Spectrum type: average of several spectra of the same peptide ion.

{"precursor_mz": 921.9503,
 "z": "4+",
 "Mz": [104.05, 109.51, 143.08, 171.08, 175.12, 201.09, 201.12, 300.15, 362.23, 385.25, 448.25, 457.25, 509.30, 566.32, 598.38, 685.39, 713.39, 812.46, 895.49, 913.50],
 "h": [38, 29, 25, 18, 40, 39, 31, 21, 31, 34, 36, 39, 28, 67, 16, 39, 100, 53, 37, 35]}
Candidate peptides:
#1 [iTRAQ8plex]-GFGFVTMSTAAEVEAAAQQFNGYEFEGRPLR (45%)
#2 [iTRAQ8plex]-GFGFVTM[Oxidation]SSVSEVEAAAQ[Deamidated]QFN[Deamidated]GYELDGRPLR (20%)
#3 [iTRAQ8plex]-GFGFVTM[Oxidation]SSVSEVEAAAQQ[Deamidated]FN[Deamidated]GYELDGRPLR (20%)
Fragment assignments, assuming the first: 175.12: y1 | 385.25: y3 | 598.38: y5 | 362.23: b1 | 509.30: b2 | 566.32: b3 | 713.39: b4 | 812.46: b5 | 913.50: b6 | 895.49: b6-H2O | 685.39: a4 | 143.08: internal-AA | 201.09: internal-AE | 201.12: internal-VT | 300.15: internal-AEV | 104.05: M immonium

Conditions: Organism(s): Arabidopsis thaliana. Note that fragmentation was by HCD.